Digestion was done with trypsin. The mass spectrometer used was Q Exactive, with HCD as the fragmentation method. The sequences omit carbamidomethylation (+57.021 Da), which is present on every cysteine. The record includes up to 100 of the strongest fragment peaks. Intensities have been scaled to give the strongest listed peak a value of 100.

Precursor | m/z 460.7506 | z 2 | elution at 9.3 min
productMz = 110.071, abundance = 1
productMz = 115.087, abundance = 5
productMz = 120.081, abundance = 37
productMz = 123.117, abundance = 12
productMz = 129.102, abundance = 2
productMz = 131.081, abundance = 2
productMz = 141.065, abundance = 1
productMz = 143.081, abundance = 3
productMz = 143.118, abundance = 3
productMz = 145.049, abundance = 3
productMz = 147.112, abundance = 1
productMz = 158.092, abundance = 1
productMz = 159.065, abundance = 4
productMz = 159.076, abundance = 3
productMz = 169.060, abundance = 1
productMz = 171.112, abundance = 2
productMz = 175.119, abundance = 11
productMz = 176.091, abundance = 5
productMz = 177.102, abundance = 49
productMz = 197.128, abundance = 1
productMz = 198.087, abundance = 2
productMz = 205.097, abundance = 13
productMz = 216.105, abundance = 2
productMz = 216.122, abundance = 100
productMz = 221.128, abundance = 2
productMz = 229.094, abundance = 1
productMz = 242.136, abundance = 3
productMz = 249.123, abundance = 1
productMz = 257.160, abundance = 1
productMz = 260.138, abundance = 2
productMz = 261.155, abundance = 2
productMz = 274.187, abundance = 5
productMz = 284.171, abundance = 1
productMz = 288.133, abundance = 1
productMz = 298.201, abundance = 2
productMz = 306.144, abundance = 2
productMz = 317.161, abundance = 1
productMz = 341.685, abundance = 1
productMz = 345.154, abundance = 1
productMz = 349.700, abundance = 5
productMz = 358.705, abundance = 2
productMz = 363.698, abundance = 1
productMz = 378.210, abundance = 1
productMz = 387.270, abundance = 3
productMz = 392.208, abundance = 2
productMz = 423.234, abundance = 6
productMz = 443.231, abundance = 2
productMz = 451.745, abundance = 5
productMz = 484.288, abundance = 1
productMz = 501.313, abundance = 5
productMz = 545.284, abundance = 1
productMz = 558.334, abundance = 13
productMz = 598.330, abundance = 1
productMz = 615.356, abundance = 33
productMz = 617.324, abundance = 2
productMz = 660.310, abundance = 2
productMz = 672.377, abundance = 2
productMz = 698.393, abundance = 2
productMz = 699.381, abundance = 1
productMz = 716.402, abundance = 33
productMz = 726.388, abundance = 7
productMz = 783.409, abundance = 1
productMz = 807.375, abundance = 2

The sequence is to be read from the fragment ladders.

From precursor m/z 460.7506 and charge 2+, the neutral mass comes to 919.487 Da.

Series: y; read from: C-terminus; start: water plus a proton (19.018):
y1 175.119: +156.101 = R
y2 274.187: +99.068 = V
y3 387.270: +113.083 = L/I
y4 501.313: +114.043 = N
y5 558.334: +57.021 = G
y6 615.356: +57.022 = G
y7 716.402: +101.046 = T
Mass difference, last y ion to MH+: 204.09 = tentatively F + G, order unknown

We read the b series from the N-terminus, starting from a proton (1.007):
b2 205.097: +204.090 = tentatively F + G, order unknown
b3 306.144: +101.047 = T

These steps get as far as <204.090>TGGNLVR, leaving the gaps open. L stands for leucine or isoleucine, which have the same mass.

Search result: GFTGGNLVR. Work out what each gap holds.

204.090 Da is GF, whose residues add up to 204.090.
Peptide mass: 919.488 Da (calculated).

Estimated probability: 0.99
Annotated peaks:
a(2) 177.102
imm. F 120.081
y(6) 615.356
y(7) 716.402
b(2) 205.097
y(5) 558.334
y(1) 175.119
y(8)-H2O 2+ 423.234
p-H2O 2+ 451.745
y(7)-H2O 2+ 349.700
y(2) 274.187
y(4) 501.313
y(3) 387.270
internal TG 159.076
b(3) 306.144
y(7) 2+ 358.705
internal TG-CO 131.081
y(7)-H2O 698.393
internal FT-CO 221.128
b(4)-H2O 345.154
y(6)-NH3 598.330
internal TG-H2O 141.065
y(7)-NH3 699.381
y(2)-NH3 257.160
b(3)-H2O 288.133
internal FT 249.123
internal GGN 229.094
y(4)-NH3 484.288
y(1)-NH3 158.092